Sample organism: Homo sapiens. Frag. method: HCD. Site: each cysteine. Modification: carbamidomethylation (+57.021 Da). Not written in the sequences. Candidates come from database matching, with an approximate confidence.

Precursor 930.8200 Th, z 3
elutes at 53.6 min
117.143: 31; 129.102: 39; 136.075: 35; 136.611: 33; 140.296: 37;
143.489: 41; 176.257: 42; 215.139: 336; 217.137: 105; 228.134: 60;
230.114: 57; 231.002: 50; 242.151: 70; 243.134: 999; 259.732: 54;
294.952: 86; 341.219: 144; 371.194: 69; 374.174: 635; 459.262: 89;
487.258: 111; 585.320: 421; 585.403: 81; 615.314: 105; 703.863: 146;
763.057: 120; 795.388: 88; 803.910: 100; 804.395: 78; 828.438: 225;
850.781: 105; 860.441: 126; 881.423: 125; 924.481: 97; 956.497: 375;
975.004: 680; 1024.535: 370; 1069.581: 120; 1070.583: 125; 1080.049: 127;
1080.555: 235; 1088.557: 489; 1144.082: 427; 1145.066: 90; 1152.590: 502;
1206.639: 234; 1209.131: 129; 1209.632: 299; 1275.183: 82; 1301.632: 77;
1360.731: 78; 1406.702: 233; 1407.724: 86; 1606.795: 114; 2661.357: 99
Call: LEMLQQVTQLEAAEHLQSRPPQML
Confidence: near certain, 99%
Molecular formula: C120H200N34O38S2; Precursor mass error: +6.4 ppm; Matched intensity: 78%; Bond coverage: 14 of 23
Peaks accounted for: 215.14 a2 | 228.13 int(QV) | 230.11 int(TQ) | 242.15 int(LQ) | 243.13 b2 | 371.19 int(QLE) | 374.17 b3 | 459.26 a4 | 487.26 b4 | 615.31 b5 | 703.86 y12^2 | 795.39 y14-NH3^2 | 803.91 y14^2 | 828.44 y7 | 860.44 y15^2 | 924.48 y16^2 | 956.50 y8 | 975.00 y17^2 | 1024.54 y18^2 | 1069.58 y9 | 1070.58 y9+i | 1080.05 y19-NH3^2 | 1080.56 y19-NH3^2+i | 1088.56 y19^2 | 1144.08 y20-NH3^2 | 1152.59 y20^2 | 1206.64 y10 | 1209.13 y21^2 | 1209.63 y21^2+i | 1406.70 y12 | 1606.80 y14